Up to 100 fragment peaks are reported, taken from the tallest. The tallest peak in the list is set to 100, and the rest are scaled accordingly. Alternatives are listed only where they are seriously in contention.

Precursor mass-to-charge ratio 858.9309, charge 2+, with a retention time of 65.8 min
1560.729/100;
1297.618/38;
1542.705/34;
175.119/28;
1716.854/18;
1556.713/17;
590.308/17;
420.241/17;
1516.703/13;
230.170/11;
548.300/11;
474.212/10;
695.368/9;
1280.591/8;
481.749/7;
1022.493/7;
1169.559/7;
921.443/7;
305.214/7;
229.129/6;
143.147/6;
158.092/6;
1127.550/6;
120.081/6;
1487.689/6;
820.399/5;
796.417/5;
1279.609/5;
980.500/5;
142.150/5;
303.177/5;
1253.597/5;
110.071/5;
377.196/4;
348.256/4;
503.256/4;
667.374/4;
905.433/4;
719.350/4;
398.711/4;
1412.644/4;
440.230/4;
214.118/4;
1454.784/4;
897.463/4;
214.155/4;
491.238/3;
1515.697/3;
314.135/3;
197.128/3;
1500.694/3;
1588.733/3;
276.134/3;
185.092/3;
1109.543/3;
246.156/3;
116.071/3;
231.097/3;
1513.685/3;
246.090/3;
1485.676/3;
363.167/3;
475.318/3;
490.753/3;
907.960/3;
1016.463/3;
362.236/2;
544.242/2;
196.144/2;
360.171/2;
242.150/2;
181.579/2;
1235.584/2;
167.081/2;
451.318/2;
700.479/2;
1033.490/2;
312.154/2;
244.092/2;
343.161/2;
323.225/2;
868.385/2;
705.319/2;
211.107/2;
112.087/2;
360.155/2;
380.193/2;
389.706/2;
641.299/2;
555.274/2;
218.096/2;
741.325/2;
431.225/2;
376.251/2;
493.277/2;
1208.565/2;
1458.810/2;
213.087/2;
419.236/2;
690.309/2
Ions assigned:
* 175.119 = y1
* 246.156 = y2
* 377.196 = y3
* 491.238 = y4
* 590.308 = y5
* 719.350 = y6
* 820.399 = y7
* 921.443 = y8
* 1022.493 = y9
* 1169.559 = y10
* 1297.618 = y11
* 420.241 = b1
* 548.300 = b2
* 695.368 = b3
* 796.417 = b4
* 897.463 = b5
* 1127.550 = b7
* 158.092 = y1-NH3
* 229.129 = y2-NH3
* 360.171 = y3-NH3
* 474.212 = y4-NH3
* 1279.609 = y11-H2O
* 1280.591 = y11-NH3
* 980.500 = b6-H2O
* 1109.543 = b7-H2O
* 667.374 = a3
* 1716.854 = parent
* 343.161 = int EVN
* 112.087 = immonium R-NH3
* 120.081 = immonium F
* 305.214 = intact tag
Possible peptides:
1) [TMTpro]-DQFTTTEVNMAR (99%)
Mods: a TMTpro tag on the N-terminus
Formula: C66[13C]7H118N18[15N]2O25S
Calculated monoisotopic mass: 1715.8473 Da
Bond coverage: 11 of 11
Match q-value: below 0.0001
Source protein: Prefoldin subunit 3 (Vbp1, P61759)
Organism: Mus musculus
Observed mass: 1715.847 Da
Order not shown by the fragments: none

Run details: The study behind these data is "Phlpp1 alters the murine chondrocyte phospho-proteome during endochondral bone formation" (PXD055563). Sample species: Mus musculus. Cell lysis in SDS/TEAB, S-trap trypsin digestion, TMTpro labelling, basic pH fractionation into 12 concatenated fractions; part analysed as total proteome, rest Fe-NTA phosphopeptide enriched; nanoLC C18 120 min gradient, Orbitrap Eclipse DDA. Conditions of this sample: material: chondrocytes; extract: total protein (unenriched); fraction: 06. Digestion of the proteins employed trypsin.